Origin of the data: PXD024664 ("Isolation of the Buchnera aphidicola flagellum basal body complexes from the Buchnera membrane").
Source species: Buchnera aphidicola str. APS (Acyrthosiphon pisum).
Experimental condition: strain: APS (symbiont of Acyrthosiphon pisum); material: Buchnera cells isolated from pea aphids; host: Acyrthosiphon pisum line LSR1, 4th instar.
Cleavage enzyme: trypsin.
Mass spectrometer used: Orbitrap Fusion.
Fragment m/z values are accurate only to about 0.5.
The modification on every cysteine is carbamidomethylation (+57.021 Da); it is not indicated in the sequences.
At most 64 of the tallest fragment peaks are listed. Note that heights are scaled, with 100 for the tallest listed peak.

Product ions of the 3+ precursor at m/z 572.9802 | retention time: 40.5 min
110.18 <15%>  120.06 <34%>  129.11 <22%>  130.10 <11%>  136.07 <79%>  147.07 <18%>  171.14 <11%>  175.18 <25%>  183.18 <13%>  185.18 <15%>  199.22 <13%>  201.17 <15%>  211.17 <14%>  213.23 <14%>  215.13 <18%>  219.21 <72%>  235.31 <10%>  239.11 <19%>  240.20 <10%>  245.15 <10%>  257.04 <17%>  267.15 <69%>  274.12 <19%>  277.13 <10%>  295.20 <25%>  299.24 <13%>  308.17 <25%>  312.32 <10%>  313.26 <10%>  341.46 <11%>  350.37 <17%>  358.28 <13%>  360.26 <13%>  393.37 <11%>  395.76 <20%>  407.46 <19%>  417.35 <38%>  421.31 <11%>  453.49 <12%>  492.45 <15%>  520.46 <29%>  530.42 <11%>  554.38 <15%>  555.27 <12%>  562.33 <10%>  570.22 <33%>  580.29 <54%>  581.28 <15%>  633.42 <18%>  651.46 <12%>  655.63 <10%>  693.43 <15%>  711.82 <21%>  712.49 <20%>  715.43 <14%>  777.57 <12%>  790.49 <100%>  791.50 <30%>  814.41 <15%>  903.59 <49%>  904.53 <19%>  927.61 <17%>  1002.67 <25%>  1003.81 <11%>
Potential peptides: {"YMIGIHVLPLYGGQR": 0.90, "YIMGIHVLPLYGGQR": 0.05}
Calculated monoisotopic mass: 1715.9181 Da | Precursor mass error: +0.4 ppm | Explained intensity: 53% | Backbone bonds with an ion: 12 of 14 | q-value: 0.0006 | Neutral mass: 1715.919 Da
Peak annotations for the first candidate: 175.18 y(1)+ | 360.26 y(3)+ | 417.35 y(4)+ | 580.29 y(5)+ | 693.43 y(6)+ | 790.49 y(7)+ | 395.76 y(7)++ | 903.59 y(8)+ | 1002.67 y(9)+ | 570.22 y(10)++ | 655.63 y(12)++ | 777.57 y(14)++ | 295.20 b(2)+ | 715.43 b(6)+ | 358.28 b(6)++ | 814.41 b(7)+ | 927.61 b(8)+ | 562.33 y(5)-H2O+ | 277.13 b(2)-H2O+ | 267.15 a(2)+ | 110.18 immonium H | 136.07 immonium Y | 581.28 y(5)+ M+1 | 791.50 y(7)+ M+1 | 904.53 y(8)+ M+1 | 1003.81 y(9)+ M+1